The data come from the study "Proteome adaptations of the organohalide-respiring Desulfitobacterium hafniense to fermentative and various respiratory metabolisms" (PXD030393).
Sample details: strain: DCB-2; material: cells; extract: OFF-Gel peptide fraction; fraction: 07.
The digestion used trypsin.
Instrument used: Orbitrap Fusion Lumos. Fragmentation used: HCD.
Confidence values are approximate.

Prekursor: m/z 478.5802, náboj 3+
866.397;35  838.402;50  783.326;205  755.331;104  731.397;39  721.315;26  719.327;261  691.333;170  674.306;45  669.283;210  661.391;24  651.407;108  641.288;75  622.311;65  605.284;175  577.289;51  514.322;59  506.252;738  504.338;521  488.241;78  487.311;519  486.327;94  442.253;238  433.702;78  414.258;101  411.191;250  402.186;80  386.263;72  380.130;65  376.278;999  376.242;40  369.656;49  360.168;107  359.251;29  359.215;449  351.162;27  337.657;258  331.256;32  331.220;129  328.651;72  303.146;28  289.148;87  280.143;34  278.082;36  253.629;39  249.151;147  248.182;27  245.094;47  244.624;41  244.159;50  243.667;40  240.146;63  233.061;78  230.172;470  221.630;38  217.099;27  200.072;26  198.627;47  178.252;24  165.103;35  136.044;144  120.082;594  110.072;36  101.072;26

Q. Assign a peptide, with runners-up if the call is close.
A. [+229.1629]-EM[+15.9949]M[+31.9898]NFQK[+229.1629] (0.90)

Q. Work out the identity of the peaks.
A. 101.072 imm. Q; 120.082 imm. F; 230.172 intact tag; 244.159 y2-17^2; 278.082 int(M[+31.9898]N); 331.220 a1; 359.215 b1; 359.251 y1-17; 376.278 y1; 442.253 b2-64; 486.327 y2-18; 487.311 y2-17; 488.241 b2-18; 504.338 y2; 506.252 b2; 605.284 b3-64; 641.288 a3; 651.407 y3; 669.283 b3; 719.327 b4-64; 755.331 a4; 783.326 b4; 866.397 b5-64

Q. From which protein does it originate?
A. Flagellin (Dhaf_4189, B8FTV4), residues 352 to 358.

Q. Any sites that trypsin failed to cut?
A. None.